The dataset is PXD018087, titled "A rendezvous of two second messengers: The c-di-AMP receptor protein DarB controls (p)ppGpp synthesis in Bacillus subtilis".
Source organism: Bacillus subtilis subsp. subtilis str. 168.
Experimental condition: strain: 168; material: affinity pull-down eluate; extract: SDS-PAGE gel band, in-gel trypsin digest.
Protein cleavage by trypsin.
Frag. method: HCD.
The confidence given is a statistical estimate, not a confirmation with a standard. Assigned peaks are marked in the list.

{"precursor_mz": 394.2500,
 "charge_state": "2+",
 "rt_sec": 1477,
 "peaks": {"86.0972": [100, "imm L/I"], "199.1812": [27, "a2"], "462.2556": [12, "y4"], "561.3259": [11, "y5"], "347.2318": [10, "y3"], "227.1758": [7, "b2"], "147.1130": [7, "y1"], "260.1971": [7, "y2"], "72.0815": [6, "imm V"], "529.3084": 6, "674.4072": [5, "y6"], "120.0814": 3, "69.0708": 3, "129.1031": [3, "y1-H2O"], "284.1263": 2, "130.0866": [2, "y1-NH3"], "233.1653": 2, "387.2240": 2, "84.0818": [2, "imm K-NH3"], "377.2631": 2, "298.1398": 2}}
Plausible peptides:
1) ILVN[+0.9840]SIK 0.99
Modifications: deamidation on N4
Chemical formula: C36H66N8O11
Calculated monoisotopic mass: 786.4851 Da
Bonds covered: 6 of 6
Protein: GTP pyrophosphokinase (relA, O54408)
Protein positions: 270-276
Species: Bacillus subtilis
Residues the ladder does not order: none